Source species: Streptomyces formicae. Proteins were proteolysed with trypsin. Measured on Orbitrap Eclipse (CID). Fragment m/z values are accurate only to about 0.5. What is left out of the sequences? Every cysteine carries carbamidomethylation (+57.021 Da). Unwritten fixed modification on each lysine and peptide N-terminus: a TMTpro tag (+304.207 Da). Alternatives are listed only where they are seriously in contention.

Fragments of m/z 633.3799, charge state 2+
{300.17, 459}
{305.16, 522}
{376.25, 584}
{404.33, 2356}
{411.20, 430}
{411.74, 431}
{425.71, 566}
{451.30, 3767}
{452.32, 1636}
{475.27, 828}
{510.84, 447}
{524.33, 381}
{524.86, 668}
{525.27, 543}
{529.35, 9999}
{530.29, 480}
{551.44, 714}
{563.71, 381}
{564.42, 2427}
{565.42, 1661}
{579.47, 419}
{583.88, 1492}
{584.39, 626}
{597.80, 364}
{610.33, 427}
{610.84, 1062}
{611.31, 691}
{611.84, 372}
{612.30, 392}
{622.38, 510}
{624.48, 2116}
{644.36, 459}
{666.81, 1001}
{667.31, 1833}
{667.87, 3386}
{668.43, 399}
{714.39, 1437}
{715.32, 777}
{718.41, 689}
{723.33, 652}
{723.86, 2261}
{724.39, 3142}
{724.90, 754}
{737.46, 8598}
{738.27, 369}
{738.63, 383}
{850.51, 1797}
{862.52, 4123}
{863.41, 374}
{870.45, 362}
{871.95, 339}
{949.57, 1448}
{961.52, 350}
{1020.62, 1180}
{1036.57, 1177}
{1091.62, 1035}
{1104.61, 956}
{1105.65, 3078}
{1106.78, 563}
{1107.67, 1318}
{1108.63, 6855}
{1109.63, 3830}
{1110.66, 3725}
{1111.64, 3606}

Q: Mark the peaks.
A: 529.35 y5, 644.36 y6, 862.52 y8, 404.33 b1, 551.44 b2, 622.38 b3, 737.46 b4, 850.51 b5, 949.57 b6, 1020.62 b7, 1091.62 b8, 300.17 y3-NH3, 376.25 a1, 624.48 parent-H2O 2+, 530.29 y5 M+1, 738.27 b4 M+1, 863.41 y8 M+1

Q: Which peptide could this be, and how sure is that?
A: {"VFADLVAAR": "very strong, 98%"}

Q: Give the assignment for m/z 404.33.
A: The peak at m/z 404.33 is b1: the first residue (V), charge 1+.

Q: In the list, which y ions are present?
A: y5, y6 and y8.

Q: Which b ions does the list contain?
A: b1, b2, b3, b4, b5, b6, b7 and b8.

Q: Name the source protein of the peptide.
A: RecD-like DNA helicase YrrC (KY5_1504, A0A291Q4J5), residues 487 to 495.